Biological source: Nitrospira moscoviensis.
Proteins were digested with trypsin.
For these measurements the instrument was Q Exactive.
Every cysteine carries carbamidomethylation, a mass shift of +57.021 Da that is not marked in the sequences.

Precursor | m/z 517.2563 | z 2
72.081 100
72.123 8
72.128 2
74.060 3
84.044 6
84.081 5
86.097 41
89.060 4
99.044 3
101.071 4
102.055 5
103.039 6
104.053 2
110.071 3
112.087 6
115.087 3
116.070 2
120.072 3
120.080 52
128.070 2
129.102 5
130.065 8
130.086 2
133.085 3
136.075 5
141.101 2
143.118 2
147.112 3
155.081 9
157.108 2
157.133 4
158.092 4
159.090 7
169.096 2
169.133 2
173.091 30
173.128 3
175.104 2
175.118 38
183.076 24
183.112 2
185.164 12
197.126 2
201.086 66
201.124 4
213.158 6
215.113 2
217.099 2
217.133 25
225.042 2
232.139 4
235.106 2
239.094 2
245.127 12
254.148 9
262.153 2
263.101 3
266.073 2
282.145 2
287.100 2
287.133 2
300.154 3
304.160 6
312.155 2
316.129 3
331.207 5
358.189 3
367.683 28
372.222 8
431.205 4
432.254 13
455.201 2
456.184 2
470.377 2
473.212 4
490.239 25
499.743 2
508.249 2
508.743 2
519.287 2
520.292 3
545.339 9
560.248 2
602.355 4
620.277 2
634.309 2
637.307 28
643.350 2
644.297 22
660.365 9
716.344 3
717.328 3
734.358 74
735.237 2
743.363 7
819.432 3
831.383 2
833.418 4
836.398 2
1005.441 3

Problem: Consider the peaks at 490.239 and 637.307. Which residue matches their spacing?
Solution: They sit 147.068 apart, and that matches phenylalanine (F) (residue mass 147.068).

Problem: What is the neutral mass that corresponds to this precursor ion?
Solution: 1032.498 Da, where the mass equals 2 times (m/z − 1.00728).

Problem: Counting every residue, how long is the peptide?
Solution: 8 residues long.

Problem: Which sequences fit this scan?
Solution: EAVPFWER
Estimated confidence: 0.99

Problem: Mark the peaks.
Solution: 72.08 (immonium V) | 84.04 (immonium E-H2O) | 102.06 (a1) | 112.09 (immonium R-NH3) | 120.08 (immonium F) | 157.11 (y1-H2O) | 158.09 (y1-NH3) | 159.09 (immonium W) | 169.13 (VP-CO internal) | 173.09 (a2) | 175.12 (y1) | 183.08 (b2-H2O) | 197.13 (VP internal) | 201.09 (b2) | 217.13 (PF-CO internal) | 245.13 (PF internal) | 282.15 (b3-H2O) | 287.13 (y2-NH3) | 300.15 (b3) | 304.16 (y2) | 316.13 (WE internal) | 367.68 (y5++) | 431.21 (PFW internal) | 473.21 (y3-NH3) | 490.24 (y3) | 508.25 (p-H2O++) | 508.74 (p-NH3++) | 560.25 (PFWE internal) | 620.28 (y4-NH3) | 637.31 (y4) | 716.34 (y5-H2O) | 717.33 (y5-NH3) | 734.36 (y5) | 833.42 (y6)